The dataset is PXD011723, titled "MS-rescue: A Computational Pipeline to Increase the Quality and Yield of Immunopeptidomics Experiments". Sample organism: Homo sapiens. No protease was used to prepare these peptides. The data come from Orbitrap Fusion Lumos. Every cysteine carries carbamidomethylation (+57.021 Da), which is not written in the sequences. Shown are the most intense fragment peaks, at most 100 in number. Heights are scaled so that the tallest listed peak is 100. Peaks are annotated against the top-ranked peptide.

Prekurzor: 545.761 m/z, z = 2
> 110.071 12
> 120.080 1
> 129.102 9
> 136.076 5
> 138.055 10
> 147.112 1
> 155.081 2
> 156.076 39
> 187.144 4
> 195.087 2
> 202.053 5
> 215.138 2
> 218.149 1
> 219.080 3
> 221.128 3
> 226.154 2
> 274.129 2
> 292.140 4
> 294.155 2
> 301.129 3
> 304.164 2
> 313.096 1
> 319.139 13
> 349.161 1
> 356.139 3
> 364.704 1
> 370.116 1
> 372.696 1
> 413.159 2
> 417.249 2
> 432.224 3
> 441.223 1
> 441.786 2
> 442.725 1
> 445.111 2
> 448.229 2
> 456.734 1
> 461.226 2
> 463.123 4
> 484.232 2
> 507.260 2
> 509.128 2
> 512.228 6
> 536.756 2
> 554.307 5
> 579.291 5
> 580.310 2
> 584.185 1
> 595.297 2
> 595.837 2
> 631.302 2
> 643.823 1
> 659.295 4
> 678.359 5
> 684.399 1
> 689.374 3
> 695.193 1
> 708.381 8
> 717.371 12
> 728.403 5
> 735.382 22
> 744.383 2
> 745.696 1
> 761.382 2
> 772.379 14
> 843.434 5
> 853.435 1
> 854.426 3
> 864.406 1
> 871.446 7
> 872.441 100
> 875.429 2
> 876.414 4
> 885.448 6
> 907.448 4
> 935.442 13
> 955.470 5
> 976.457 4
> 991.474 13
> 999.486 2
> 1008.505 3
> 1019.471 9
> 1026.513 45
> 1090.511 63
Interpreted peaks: 156.076 -> y(1), 319.139 -> y(2), 432.224 -> y(3), 579.291 -> y(4), 678.359 -> y(5), 735.382 -> y(6), 872.441 -> y(7), 1019.471 -> y(8), 219.080 -> b(2), 356.139 -> b(3), 413.159 -> b(4), 512.228 -> b(5), 659.295 -> b(6), 772.379 -> b(7), 935.442 -> b(8), 301.129 -> y(2)-H2O, 955.470 -> y(8)-CH4SO, 155.081 -> b(2)-CH4SO, 292.140 -> b(3)-CH4SO, 349.161 -> b(4)-CH4SO, 448.229 -> b(5)-CH4SO, 595.297 -> b(6)-CH4SO, 708.381 -> b(7)-CH4SO, 871.446 -> b(8)-CH4SO, 484.232 -> a(5), 631.302 -> a(6), 744.383 -> a(7), 907.448 -> a(8), 536.756 -> prec-H2O 2+, 1090.511 -> prec, 195.087 -> int(HG), 294.155 -> int(HGV), 304.164 -> int(GVF), 417.249 -> int(GVFL), 441.223 -> int(HGVF), 110.071 -> Imm-H, 120.080 -> Imm-F, 136.076 -> Imm-Y
Matches:
  AM[Oxidation]HGVFLYH	99%
PTMs: oxidation on M2; Explained intensity: 67%; Backbone bonds with an ion: 8 of 8; Protein match: Methionine synthase (MTR, Q99707); Protein positions: 593-601; Precursor neutral mass: 1089.507 Da; Residues the ladder does not order: none